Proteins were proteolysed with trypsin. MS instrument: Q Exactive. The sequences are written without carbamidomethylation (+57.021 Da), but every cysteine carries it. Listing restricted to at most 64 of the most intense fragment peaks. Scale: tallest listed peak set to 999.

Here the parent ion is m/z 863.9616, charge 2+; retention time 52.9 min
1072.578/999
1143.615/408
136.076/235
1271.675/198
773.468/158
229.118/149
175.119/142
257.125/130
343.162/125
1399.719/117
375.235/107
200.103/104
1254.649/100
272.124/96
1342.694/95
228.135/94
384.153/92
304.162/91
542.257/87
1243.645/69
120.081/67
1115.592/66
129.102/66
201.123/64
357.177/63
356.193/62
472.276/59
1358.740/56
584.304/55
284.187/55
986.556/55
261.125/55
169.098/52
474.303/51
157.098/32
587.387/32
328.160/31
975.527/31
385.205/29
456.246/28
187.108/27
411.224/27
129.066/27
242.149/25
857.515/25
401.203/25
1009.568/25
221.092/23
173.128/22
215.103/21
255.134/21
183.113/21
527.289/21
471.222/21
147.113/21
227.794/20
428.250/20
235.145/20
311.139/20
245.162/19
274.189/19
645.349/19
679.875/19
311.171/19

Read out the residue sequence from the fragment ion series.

With m/z 863.9616 and charge 2+, the precursor has a neutral mass of 1725.909 Da.

Take water plus a proton (19.018) as the start and read the y series from the C-terminus:
y1 175.119: +156.101 = R
y2 274.189: +99.070 = V
y3 375.235: +101.046 = T
y4 474.303: +99.068 = V
y5 587.387: +113.084 = L/I
y6 773.468: +186.081 = W
y8 975.527: +202.059 = a mass that would fit A + M, or D + S
y9 1072.578: +97.051 = P
y10 1143.615: +71.037 = A
y11 1271.675: +128.060 = Q
y? 1399.719: +128.044 = a mass that would fit Q, or A + G
From the last y ion to the whole peptide (MH+): 327.20 = a gap of unknown composition

b ladder, read from the N-terminal end, beginning with a proton (1.007):
b2 229.118: +228.111 = a mass that would fit D + L/I, or E + V, or M + P
b? 385.205: +156.087 = a mass that would fit R, or G + V
b? 456.246: +71.041 = A
b? 584.304: +128.058 = Q

Between the cleavages of b 229.118 and y 1399.719, by the precursor mass: 99.09 = V
Between the cleavages of b 385.205 and y 1399.719, by the precursor mass: 57.00 = G

What the steps support is <gap 228.111>VGAQAP<gap 202.059>WLVTVR; they leave the rest open. L stands for leucine or isoleucine, which have the same mass.

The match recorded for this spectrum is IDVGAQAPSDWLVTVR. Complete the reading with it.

228.111 = ID (calculated 228.111)
202.059 = SD (calculated 202.059)
Its calculated mass is 1725.905 Da, and the precursor gives 1725.909.

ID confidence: secure
Peak identities:
129.07,GA internal
129.10,VG-28 internal
157.10,VG internal
169.10,AP internal
175.12,y1
187.11,DV-28 internal
200.10,AQ internal
201.12,a2
215.10,DV internal
228.14,VGA internal
229.12,b2
257.13,GAQ internal
272.12,DVG internal
274.19,y2
328.16,GAQA internal
343.16,DVGA internal
356.19,VGAQ internal
375.24,y3
385.21,b4
428.25,a5
456.25,b5
474.30,y4
584.30,b6
587.39,y5
773.47,y6
975.53,y8
1072.58,y9
1143.62,y10
1254.65,y11-17
1271.68,y11
1399.72,y13
Likely also present: GYYVQEEVLLLDER/2 at m/z 863.44, with b2 221.09, y2 304.16, b3 384.15, y7 857.52, y8 986.56, y9 1115.59, y10 1243.65